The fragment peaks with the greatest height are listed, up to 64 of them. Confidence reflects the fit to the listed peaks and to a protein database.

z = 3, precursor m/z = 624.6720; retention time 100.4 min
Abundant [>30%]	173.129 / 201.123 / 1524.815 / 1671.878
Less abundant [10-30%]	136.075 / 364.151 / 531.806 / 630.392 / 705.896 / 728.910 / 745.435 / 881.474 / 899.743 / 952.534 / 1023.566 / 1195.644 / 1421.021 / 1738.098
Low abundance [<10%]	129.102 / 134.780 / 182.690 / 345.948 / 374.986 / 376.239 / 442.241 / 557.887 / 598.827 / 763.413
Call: TVFDTLATAAHNGTVVVR (confidence 90%)
Modified residues: none
Elemental formula: C82H134N24O26
Calculated monoisotopic mass: 1870.9901 Da
Share of listed intensity explained: 63%
Cleavages seen: 6 of 17
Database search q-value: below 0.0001
Neutral mass: 1870.994 Da
Peaks accounted for:
- 173.129: a2+
- 201.123: b2+
- 364.151: internal-FDT
- 630.392: y6+
- 952.534: y9+
- 1023.566: y10+
- 1195.644: y12+
- 1524.815: y15+
- 1671.878: y16+

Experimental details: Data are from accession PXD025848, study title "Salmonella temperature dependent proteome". The sample was taken from Salmonella enterica subsp. enterica serovar Typhimurium str. 14028S. Conditions of this sample: strain: 14028s (NCTC 12023); genotype: wild type; material: whole cell lysate; treatment: growth temperature 20 °C; medium: LB medium. Digest: trypsin. Mass spectrometer used: Q Exactive.